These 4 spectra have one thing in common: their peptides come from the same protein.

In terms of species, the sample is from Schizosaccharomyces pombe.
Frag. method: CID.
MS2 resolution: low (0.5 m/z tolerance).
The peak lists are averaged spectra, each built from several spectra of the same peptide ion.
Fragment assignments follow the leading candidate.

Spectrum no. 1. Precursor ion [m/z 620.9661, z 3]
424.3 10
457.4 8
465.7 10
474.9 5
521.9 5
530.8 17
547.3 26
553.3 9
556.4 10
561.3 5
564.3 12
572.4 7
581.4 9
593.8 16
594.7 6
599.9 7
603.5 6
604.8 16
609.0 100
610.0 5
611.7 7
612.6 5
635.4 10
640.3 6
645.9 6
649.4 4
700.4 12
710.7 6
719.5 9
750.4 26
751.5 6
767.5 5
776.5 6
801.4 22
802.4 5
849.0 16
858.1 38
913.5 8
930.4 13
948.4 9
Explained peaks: y4 (424.3) | y5 (553.3) | y6 (700.4) | y7 (801.4) | y8 (948.4) | y8 2+ (474.9) | y9 2+ (556.4) | y11 2+ (649.4) | b5 (564.3) | b6 (635.4) | b7 (750.4) | b8 (913.5) | b8 2+ (457.4) | b9 2+ (530.8) | b10 2+ (581.4) | b12 2+ (719.5) | b14 2+ (776.5) | b15 2+ (858.1) | y8-H2O (930.4) | y8-H2O 2+ (465.7) | y10-H2O 2+ (604.8) | y11-H2O 2+ (640.3) | b9-H2O 2+ (521.9) | b11-H2O 2+ (645.9) | b14-H2O 2+ (767.5) | b15-H2O 2+ (849.0) | y9-H2O 2+ or b5-NH3 (547.3) | b7 isotope (751.5) | y7 isotope (802.4)
Candidate: HLSLIADYM[Oxidation]TFEGGYK [almost certain]

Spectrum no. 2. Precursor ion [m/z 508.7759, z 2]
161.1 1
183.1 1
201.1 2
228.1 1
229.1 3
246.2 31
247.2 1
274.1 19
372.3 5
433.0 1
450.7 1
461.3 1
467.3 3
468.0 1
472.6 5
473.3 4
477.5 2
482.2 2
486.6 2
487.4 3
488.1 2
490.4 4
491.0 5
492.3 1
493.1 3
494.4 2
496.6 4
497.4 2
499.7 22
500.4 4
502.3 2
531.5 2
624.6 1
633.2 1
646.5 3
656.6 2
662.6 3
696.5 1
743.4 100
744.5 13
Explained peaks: y6 (646.5) | y7 (743.4) | y7 2+ (372.3) | b2 (274.1) | a2 (246.2) | prec-H2O 2+ (499.7) | y7 isotope (744.5)
Candidate: C[Carbamidomethyl]IPDGLLTK [highly likely]

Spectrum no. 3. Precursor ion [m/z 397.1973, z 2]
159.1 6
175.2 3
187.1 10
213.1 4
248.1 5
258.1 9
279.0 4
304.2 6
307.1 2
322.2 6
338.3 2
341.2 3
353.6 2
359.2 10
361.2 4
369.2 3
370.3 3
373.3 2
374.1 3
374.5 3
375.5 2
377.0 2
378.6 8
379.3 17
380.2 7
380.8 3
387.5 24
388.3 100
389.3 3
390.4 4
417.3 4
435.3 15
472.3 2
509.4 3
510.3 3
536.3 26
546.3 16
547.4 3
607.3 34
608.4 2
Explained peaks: y1 (175.2) | y2 (322.2) | y3 (435.3) | y4 (536.3) | y5 (607.3) | b2 (187.1) | b3 (258.1) | b4 (359.2) | b5 (472.3) | y3-H2O (417.3) | b4-H2O (341.2) | a2 (159.1) | prec-H2O 2+ (388.3) | y5 isotope (608.4)
Candidate: DAATLM[Oxidation]R [almost certain]

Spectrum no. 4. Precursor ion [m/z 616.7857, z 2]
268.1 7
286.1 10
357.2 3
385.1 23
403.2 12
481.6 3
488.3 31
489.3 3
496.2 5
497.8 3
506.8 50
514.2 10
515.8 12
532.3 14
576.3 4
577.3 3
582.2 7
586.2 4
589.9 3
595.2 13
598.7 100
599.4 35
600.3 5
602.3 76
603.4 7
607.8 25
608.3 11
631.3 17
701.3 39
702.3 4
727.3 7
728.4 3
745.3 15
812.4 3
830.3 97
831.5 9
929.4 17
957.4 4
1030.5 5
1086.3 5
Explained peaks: y4 (488.3) | y5 (602.3) | y6 (701.3) | y7 (830.3) | y8 (929.4) | y9 (1030.5) | y9 2+ (515.8) | b4 (403.2) | b5 (532.3) | b6 (631.3) | b7 (745.3) | b9 (957.4) | y7-H2O (812.4) | y9-H2O 2+ (506.8) | b3-H2O (286.1) | b4-H2O (385.1) | b5-H2O (514.2) | b7-H2O (727.3) | prec-H2O 2+ (607.8) | y4 isotope (489.3) | y5 isotope (603.4) | y6 isotope (702.3)
Candidate: DSTVEVNPDEK [almost certain]

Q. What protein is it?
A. DNA-directed RNA polymerase I subunit rpa1 (rpa1, P15398).